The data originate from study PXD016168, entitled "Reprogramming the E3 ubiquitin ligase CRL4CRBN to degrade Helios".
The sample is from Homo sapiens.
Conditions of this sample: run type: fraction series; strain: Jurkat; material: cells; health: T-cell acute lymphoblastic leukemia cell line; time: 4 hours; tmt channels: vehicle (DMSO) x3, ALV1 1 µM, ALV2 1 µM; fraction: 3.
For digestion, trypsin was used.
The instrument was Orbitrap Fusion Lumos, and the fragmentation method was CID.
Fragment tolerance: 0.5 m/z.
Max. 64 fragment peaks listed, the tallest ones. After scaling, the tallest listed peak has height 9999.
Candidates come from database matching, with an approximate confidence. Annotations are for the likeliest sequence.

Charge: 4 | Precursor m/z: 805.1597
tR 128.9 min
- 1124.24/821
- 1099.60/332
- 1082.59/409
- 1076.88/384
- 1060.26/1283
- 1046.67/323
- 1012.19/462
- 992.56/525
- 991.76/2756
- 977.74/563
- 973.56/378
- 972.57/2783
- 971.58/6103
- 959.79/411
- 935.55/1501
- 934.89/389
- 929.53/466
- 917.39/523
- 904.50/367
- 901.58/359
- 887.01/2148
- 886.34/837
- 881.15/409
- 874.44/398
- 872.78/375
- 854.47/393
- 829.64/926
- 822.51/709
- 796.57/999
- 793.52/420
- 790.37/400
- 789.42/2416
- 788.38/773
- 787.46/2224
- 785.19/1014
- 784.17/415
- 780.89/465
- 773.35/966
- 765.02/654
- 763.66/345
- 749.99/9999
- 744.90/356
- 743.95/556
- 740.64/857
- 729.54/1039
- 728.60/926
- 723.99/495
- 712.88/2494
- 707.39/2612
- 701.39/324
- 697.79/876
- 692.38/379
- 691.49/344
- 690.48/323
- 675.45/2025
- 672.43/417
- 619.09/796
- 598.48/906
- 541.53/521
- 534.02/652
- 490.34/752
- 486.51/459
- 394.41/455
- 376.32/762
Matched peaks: 749.99 (b17+++) | 971.58 (y7+) | 972.57 (y7+ isotope) | 991.76 (b15++) | 707.39 (b16+++) | 787.46 (y5+) | 675.45 (y10++ or y16+++) | 1060.26 (b16++) | 729.54 (b10++) | 829.64 (b12++) | 598.48 (b8++) | 886.34 (b13++) | 1124.24 (b17++) | 788.38 (y5+ isotope) | 376.32 (y1+) | 929.53 (b6+) | 780.89 (y12++) | 1012.19 (y16++) | 881.15 (y14++) | 874.44 (y6+) | 934.89 (b14++) | 1099.60 (y8+) | 690.48 (y4+)
Proposed peptide: [+229.1629]-FIVD[-18.0106]GWHEM[+15.9949]DAENPLHQPSPSLNK[+229.1629]
Confidence in the match: moderate
Neutral mass: 3216.610 Da